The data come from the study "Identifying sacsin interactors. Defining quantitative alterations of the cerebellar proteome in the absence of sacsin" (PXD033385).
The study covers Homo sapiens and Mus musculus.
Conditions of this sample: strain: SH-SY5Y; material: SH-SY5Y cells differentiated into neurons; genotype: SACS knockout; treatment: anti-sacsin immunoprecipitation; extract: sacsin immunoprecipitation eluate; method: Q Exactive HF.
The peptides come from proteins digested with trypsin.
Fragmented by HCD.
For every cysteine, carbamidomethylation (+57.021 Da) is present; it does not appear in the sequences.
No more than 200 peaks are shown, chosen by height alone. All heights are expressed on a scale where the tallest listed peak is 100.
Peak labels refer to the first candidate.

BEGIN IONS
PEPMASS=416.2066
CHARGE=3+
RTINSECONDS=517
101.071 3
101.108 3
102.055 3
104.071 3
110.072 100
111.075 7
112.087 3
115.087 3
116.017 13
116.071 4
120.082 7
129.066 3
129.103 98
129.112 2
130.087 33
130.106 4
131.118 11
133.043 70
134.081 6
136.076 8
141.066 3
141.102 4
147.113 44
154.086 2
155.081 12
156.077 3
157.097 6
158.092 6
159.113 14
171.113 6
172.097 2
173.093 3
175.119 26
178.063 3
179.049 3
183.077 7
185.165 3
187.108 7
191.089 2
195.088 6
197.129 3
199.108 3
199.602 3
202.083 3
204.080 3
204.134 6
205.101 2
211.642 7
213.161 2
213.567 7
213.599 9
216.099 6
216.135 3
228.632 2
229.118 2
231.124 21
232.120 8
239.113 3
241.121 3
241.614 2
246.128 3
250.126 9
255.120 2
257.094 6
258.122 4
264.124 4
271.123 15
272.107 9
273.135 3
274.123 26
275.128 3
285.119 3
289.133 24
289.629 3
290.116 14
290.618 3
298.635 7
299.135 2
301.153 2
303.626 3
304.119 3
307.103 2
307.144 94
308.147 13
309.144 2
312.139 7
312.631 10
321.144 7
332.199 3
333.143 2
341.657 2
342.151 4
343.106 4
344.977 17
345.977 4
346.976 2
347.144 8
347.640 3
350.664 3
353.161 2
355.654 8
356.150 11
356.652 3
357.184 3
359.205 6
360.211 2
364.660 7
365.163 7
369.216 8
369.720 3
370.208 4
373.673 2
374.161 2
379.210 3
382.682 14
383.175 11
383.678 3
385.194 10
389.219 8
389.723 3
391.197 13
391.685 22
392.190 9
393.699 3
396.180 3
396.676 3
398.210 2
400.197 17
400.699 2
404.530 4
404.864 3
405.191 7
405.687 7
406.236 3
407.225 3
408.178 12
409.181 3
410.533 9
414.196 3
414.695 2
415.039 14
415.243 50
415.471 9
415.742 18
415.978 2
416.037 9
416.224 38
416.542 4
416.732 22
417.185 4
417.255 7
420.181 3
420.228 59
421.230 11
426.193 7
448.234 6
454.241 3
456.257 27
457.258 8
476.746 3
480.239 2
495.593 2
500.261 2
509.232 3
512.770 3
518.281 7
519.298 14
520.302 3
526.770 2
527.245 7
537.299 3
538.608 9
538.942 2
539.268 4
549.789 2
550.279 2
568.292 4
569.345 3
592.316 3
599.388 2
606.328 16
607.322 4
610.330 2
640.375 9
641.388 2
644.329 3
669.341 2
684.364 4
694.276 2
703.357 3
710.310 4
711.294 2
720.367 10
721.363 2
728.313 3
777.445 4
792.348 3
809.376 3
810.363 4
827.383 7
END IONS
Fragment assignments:
| m/z | ion |
|---|---|
| 147.113 | y1 |
| 307.144 | y2 |
| 420.228 | y3 |
| 519.298 | y4 |
| 606.328 | y5 |
| 720.367 | y6 |
| 289.133 | b2 |
| 426.193 | b3 |
| 213.599 | b3(2+) |
| 527.245 | b4 |
| 264.124 | b4(2+) |
| 321.144 | b5(2+) |
| 728.313 | b6 |
| 364.660 | b6(2+) |
| 827.383 | b7 |
| 414.196 | b7(2+) |
| 129.103 | y1-18 |
| 130.087 | y1-17 |
| 290.116 | y2-17 |
| 271.123 | b2-18 |
| 272.107 | b2-17 |
| 408.178 | b3-18 |
| 509.232 | b4-18 |
| 255.120 | b4-18(2+) |
| 312.139 | b5-18(2+) |
| 312.631 | b5-17(2+) |
| 710.310 | b6-18 |
| 711.294 | b6-17 |
| 355.654 | b6-18(2+) |
| 356.150 | b6-17(2+) |
| 809.376 | b7-18 |
| 810.363 | b7-17 |
| 405.191 | b7-18(2+) |
| 405.687 | b7-17(2+) |
| 133.043 | a1 |
| 410.533 | precursor-17(3+) |
| 159.113 | int(SV-28) |
| 185.165 | int(VI-28) |
| 187.108 | int(SV) |
| 202.083 | int(NS) |
| 213.161 | int(VI) |
| 216.099 | int(TN) |
| 239.113 | int(HT) |
| 246.128 | int(IC-28) |
| 274.123 | int(IC) |
| 301.153 | int(NSV) |
| 101.108 | Imm-K |
| 110.072 | Imm-H |
| 111.075 | Imm-H M+1 |
| 130.106 | y1-18 M+1 |
| 275.128 | int(IC) M+1 |
| 308.147 | y2 M+1 |
| 356.652 | b6-17(2+) M+1 |
| 409.181 | b3-18 M+1 |
| 414.695 | b7(2+) M+1 |
| 421.230 | y3 M+1 |
| 520.302 | y4 M+1 |
Candidate peptides:
- CKHTNSVICK (firm)
PTMs: only the fixed ones
Elemental formula: C50H87N17O16S2
Mass error: +1.7 ppm
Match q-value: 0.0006
Neutral mass: 1245.598 Da